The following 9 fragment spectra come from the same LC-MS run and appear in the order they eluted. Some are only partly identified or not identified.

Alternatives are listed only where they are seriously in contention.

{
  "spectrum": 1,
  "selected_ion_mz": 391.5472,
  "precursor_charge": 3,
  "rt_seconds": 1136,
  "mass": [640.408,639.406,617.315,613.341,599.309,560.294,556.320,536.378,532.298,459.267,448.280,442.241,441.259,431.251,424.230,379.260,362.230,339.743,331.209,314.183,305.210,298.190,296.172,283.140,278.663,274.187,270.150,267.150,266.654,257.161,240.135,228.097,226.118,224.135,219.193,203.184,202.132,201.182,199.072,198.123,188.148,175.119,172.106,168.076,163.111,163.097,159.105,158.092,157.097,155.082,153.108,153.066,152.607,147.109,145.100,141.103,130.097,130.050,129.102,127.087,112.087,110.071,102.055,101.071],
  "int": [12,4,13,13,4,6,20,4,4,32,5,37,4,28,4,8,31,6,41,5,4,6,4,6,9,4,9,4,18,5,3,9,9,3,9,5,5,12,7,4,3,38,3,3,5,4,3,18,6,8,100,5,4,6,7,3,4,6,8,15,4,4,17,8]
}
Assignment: (itraq8)-GS(-h2o)EGPQGVR
Confidence in the match: 80%
Not ruled out: (itraq8)-GSE(-h2o)GPQGVR, probability 10%
What each peak is for the first candidate:
  175.119 y(1)
  274.187 y(2)
  331.209 y(3)
  459.267 y(4)
  556.320 y(5)
  278.663 y(5)(2+)
  613.341 y(6)
  362.230 b(1)
  431.251 b(2)
  560.294 b(3)
  617.315 b(4)
  158.092 y(1)-17
  257.161 y(2)-17
  314.183 y(3)-17
  441.259 y(4)-18
  442.241 y(4)-17
  270.150 y(5)-17(2+)
  599.309 b(4)-18
  532.298 a(3)
  127.087 internal GP-28
  129.102 internal GV-28
  155.082 internal GP
  157.097 internal GV
  198.123 internal PQ-28
  199.072 internal S(-h2o)E
  226.118 internal PQ
  283.140 internal GPQ
  101.071 Q immonium
  102.055 E immonium
  112.087 R-17 immonium
  305.210 cleaved tag

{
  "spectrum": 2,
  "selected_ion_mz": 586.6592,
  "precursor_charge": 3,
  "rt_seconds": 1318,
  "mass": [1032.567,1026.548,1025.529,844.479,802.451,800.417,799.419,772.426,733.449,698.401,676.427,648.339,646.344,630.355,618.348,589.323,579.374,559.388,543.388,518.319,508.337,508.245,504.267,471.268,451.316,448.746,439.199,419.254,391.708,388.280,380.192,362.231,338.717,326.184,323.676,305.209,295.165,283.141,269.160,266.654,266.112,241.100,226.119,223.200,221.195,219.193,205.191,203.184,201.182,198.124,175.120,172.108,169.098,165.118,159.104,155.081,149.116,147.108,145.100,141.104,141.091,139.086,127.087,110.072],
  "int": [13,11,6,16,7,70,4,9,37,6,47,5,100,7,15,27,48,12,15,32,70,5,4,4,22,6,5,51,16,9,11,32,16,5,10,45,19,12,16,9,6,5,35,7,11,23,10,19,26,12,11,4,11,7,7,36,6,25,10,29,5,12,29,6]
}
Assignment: (itraq8)-GGP(ox)GGPGPQGPAGK(itraq8)
Confidence in the match: 75%
Not ruled out: none of these, probability 25%
What each peak is:
  451.316 y(1)
  508.337 y(2)
  579.374 y(3)
  676.427 y(4)
  338.717 y(4)(2+)
  733.449 y(5)
  362.231 b(1)
  419.254 b(2)
  589.323 b(4)
  646.344 b(5)
  800.417 b(7)
  1025.529 b(9)
  844.479 y(6)-17
  471.268 y(7)-17(2+)
  618.348 a(5)
  772.426 a(7)
  127.087 internal GP-28
  155.081 internal GP
  169.098 internal PA
  198.124 internal PQ-28
  226.119 internal PQ
  283.141 internal GPQ
  380.192 internal PGPQ
  305.209 cleaved tag

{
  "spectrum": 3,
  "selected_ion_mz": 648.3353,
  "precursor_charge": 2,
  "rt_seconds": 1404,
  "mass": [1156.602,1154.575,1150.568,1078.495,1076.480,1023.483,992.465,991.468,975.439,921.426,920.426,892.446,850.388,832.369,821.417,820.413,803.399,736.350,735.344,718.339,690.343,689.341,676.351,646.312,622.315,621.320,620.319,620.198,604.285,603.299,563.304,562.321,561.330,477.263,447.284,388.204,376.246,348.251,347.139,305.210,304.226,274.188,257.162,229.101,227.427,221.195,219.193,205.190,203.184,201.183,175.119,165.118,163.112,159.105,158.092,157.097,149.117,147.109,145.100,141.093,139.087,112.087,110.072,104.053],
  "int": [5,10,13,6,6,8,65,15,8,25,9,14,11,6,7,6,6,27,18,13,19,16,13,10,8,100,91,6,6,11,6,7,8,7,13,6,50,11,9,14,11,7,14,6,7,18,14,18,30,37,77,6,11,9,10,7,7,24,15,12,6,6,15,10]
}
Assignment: (itraq8)-AANN(deam)GSAMVR
Confidence in the match: 99%
Not ruled out: -
What each peak is:
  175.119 y(1)
  274.188 y(2)
  563.304 y(5)
  620.319 y(6)
  735.344 y(7)
  920.426 y(9)
  376.246 b(1)
  447.284 b(2)
  561.330 b(3)
  676.351 b(4)
  820.413 b(6)
  158.092 y(1)-17
  257.162 y(2)-17
  388.204 y(3)-17
  603.299 y(6)-17
  832.369 y(8)-17
  348.251 a(1)
  347.139 internal GSAM
  104.053 M immonium
  112.087 R-17 immonium

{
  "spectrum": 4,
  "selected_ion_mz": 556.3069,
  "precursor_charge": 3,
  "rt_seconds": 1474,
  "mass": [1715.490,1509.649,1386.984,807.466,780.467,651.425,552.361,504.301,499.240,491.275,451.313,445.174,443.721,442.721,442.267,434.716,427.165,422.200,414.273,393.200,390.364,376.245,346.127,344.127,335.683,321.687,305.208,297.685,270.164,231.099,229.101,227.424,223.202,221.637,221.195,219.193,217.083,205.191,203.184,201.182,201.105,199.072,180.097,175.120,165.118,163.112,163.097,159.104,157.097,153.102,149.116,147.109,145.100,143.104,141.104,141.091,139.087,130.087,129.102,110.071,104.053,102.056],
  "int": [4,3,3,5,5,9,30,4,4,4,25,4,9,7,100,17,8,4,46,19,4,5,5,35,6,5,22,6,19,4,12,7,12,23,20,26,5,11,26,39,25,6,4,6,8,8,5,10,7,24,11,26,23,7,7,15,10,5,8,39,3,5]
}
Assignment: (itraq8)-HPMDTEVTK(itraq8) isolated at M+1
Confidence in the match: 99%
Not ruled out: -
What each peak is:
  451.313 y(1)
  552.361 y(2)
  651.425 y(3)
  780.467 y(4)
  442.267 b(1)
  221.637 b(1)(2+)
  270.164 b(2)(2+)
  335.683 b(3)(2+)
  393.200 b(4)(2+)
  443.721 b(5)(2+)
  434.716 b(5)-18(2+)
  499.240 b(6)-18(2+)
  414.273 a(1)
  344.127 internal PMD
  445.174 internal PMDT
  102.056 E immonium
  104.053 M immonium
  110.071 H immonium
  305.208 cleaved tag

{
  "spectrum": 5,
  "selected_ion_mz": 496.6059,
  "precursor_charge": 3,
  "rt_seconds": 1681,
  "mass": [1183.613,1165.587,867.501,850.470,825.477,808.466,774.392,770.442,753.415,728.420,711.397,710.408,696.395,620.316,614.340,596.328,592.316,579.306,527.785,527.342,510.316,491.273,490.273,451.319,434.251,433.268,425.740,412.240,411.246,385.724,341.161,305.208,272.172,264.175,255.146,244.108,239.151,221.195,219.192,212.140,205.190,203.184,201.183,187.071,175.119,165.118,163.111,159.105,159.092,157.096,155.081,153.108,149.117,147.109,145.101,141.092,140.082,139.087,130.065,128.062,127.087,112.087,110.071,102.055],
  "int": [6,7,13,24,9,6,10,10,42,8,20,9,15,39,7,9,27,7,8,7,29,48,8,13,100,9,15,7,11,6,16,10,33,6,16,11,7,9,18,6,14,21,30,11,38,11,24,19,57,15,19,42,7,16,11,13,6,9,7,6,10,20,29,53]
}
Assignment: (itraq8)-EGEPGWVRPR isolated at M+1
Confidence in the match: 99%
Not ruled out: -
What each peak is:
  175.119 y(1)
  272.172 y(2)
  527.342 y(4)
  264.175 y(4)(2+)
  770.442 y(6)
  385.724 y(6)(2+)
  867.501 y(7)
  434.251 b(1)
  491.273 b(2)
  620.316 b(3)
  774.392 b(5)
  255.146 y(2)-17
  411.246 y(3)-17
  510.316 y(4)-17
  696.395 y(5)-17
  753.415 y(6)-17
  850.470 y(7)-17
  425.740 y(7)-17(2+)
  490.273 precursor-18(3+)
  127.087 internal PG-28
  155.081 internal PG
  187.071 internal GE
  244.108 internal GW
  341.161 internal PGW
  596.328 internal PGWVR
  102.055 E immonium
  112.087 R-17 immonium
  159.092 W immonium

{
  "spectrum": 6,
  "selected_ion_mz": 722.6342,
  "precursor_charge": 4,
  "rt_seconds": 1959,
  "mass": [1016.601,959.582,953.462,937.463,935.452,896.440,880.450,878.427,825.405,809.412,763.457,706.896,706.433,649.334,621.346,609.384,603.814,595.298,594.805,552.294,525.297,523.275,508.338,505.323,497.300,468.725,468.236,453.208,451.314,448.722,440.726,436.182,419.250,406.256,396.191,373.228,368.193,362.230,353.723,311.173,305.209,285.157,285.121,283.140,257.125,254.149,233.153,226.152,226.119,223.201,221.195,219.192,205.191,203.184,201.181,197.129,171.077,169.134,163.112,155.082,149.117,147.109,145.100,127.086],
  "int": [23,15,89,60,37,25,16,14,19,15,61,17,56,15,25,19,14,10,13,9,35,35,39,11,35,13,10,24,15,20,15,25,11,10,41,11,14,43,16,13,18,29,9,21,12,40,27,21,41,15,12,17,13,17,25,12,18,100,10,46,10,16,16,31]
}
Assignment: (itraq8)-GYP(ox)GNAGP(ox)VGAAGAP(ox)GPQGPVGPTGK(itraq8)
Confidence in the match: 25%
Not ruled out: (itraq8)-GYP(ox)GNAGPVGAAGAP(ox)GP(ox)QGPVGPTGK(itraq8), probability 10%; none of these, probability 65%
What each peak is for the first candidate:
  451.314 y(1)
  508.338 y(2)
  609.384 y(3)
  706.433 y(4)
  353.723 y(4)(2+)
  763.457 y(5)
  959.582 y(7)
  1016.601 y(8)
  362.230 b(1)
  525.297 b(2)
  809.412 b(5)
  880.450 b(6)
  937.463 b(7)
  373.228 y(5)-18(2+)
  497.300 a(2)
  254.149 internal GPV
  257.125 internal GAAG
  283.140 internal GPQ
  285.121 internal P(ox)GN
  311.173 internal GPVG
  453.208 internal P(ox)GPQG

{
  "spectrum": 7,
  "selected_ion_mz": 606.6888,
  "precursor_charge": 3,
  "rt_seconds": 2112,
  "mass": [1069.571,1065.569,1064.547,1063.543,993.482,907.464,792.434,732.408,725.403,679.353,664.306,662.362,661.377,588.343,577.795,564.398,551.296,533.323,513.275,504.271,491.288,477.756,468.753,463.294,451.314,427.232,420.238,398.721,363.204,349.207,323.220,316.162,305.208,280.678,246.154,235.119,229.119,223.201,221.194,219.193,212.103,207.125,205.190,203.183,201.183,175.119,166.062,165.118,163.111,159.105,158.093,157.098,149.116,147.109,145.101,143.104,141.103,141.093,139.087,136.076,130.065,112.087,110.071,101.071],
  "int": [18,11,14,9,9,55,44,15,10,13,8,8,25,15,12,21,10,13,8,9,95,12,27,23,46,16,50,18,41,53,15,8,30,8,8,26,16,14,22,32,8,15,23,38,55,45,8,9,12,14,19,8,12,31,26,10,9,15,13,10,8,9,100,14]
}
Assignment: (itraq8)-WPHAGTAEVIK(itraq8) isolated at M+1
Confidence in the match: 99%
Not ruled out: -
What each peak is:
  451.314 y(1)
  564.398 y(2)
  491.288 b(1)
  588.343 b(2)
  725.403 b(3)
  363.204 b(3)(2+)
  398.721 b(4)(2+)
  427.232 b(5)(2+)
  477.756 b(6)(2+)
  513.275 b(7)(2+)
  577.795 b(8)(2+)
  468.753 b(6)-18(2+)
  504.271 b(7)-18(2+)
  463.294 a(1)
  110.071 H immonium
  305.208 cleaved tag

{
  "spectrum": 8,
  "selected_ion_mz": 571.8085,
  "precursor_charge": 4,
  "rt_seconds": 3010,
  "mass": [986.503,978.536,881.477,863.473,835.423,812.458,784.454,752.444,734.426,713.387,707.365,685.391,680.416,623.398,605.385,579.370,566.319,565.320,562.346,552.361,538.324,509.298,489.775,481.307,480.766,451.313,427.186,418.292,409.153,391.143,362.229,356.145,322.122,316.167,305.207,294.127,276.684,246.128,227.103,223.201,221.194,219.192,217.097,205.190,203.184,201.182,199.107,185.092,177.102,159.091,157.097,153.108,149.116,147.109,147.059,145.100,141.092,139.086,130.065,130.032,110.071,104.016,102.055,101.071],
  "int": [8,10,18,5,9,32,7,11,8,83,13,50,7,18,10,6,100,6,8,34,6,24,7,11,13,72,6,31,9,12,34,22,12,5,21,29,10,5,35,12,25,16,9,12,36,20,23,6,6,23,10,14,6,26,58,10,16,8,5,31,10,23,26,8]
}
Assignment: (itraq8)-IC(pam)DQWDNLGALTQK(itraq8)
Confidence in the match: 40%
Not ruled out: none of these, probability 60%
What each peak is:
  451.313 y(1)
  579.370 y(2)
  680.416 y(3)
  418.292 b(1)
  707.365 b(3)
  835.423 b(4)
  562.346 y(2)-17
  101.071 Q immonium
  159.091 W immonium
  305.207 cleaved tag

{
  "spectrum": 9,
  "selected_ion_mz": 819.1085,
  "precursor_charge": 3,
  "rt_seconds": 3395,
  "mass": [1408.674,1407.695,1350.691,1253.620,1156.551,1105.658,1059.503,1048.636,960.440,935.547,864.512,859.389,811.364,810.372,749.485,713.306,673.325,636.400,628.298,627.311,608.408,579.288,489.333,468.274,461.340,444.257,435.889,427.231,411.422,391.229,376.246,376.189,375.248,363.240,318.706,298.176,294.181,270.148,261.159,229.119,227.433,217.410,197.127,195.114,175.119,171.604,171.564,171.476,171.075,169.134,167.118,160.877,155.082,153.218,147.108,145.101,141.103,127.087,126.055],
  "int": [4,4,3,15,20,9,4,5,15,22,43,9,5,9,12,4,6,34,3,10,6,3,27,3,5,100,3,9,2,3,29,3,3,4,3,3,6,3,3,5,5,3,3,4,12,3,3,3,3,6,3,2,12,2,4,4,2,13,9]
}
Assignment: (itraq8)-ALFLDALGPPPVTGEGGDP(ox)GVR
Confidence in the match: 70%
Not ruled out: none of these, probability 30%
What each peak is:
  175.119 y(1)
  444.257 y(4)
  673.325 y(7)
  859.389 y(9)
  960.440 y(10)
  1059.503 y(11)
  1156.551 y(12)
  1253.620 y(13)
  627.311 y(13)(2+)
  1407.695 y(15)
  376.246 b(1)
  489.333 b(2)
  636.400 b(3)
  749.485 b(4)
  864.512 b(5)
  935.547 b(6)
  1048.636 b(7)
  1105.658 b(8)
  427.231 y(4)-17
  461.340 a(2)
  608.408 a(3)
  127.087 internal GP-28
  155.082 internal GP
  167.118 internal PP-28
  169.134 internal PV-28
  171.075 internal P(ox)G
  195.114 internal PP
  197.127 internal PV
  229.119 internal LD
  261.159 internal LF
  294.181 internal PPV
  298.176 internal PVT

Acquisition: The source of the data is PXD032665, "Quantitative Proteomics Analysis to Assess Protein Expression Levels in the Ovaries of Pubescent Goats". The material is from Capra hircus. The sample: strain: Anhui white goat; material: ovary; itraq mix: prepubertal and pubertal ovaries. The enzyme used for digestion was trypsin. These spectra were measured on Q Exactive HF.